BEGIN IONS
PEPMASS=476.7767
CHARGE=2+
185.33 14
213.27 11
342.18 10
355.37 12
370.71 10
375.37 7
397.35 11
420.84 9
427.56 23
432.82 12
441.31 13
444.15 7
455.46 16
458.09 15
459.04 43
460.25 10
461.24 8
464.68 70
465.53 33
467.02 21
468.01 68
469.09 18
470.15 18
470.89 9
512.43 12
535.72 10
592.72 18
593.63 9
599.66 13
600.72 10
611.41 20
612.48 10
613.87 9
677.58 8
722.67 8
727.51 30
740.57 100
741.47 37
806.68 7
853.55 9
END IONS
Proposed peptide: VLEVHVEK
Certainty: 0.99
Not ruled out: nothing close
Formula: C43H73N11O13 | Monoisotopic mass: 951.5389 Da | Error: -0.1 ppm | Explained intensity: 47% | Cleavages seen: 7 of 7 | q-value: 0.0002 | Protein's organism: Selaginella moellendorffii | Residues whose order the peaks leave open: none
What each peak is: y6 = 740.57; parent-H2O^2 = 468.01; y6 iso1 = 741.47; y7^2 = 427.56; y5 = 611.41; a2 = 185.33; b4 = 441.31; y4 = 512.43; b2 = 213.27; y5 iso1 = 612.48; y6^2 = 370.71; b3 = 342.18; y7 = 853.55; b6 = 677.58; y6-H2O = 722.67; y3 = 375.37; b7 = 806.68

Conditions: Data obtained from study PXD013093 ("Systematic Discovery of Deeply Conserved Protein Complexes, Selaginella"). The sample is from Selaginella moellendorffii. Sample conditions: run type: fraction series; material: green tissue; extract: native protein extract, size exclusion chromatography; fraction: SEC fraction 03. The proteins had been digested by trypsin. MS instrument: Orbitrap Fusion Lumos. Fragments were measured at unit resolution, so match them within 0.5 m/z.